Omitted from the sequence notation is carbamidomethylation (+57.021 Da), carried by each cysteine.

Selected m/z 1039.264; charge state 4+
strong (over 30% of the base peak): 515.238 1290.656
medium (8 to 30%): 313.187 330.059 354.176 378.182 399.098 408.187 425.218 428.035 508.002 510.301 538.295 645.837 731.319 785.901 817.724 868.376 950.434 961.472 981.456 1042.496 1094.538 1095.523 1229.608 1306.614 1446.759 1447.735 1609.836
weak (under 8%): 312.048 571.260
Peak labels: y11 at 1290.656; y4 at 515.238; y8 at 981.456; internal PQGA at 354.176; y7 at 868.376; y9 at 1094.538; internal PQGAA at 425.218; y21++ at 1229.608; y13 at 1446.759; y14 at 1609.836; y11++ at 645.837; y3 at 378.182; y6 at 731.319; internal GAAI at 313.187
Match: TDVPQGAAILGAISGAHHVHQM(+15.99)AEHYGVPVILHTDHCAK
Certainty: 90%
Molecular formula: C181H281N55O54S2 | Monoisotopic mass: 4153.0374 Da | Matched intensity: 60% | Bond coverage: 10 of 38 | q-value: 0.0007 | Measured neutral mass: 4153.027 Da

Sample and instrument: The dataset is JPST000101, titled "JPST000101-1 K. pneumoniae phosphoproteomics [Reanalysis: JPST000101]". The sample is from Klebsiella pneumoniae. Proteolytic enzyme: trypsin. Instrument: TripleTOF 5600.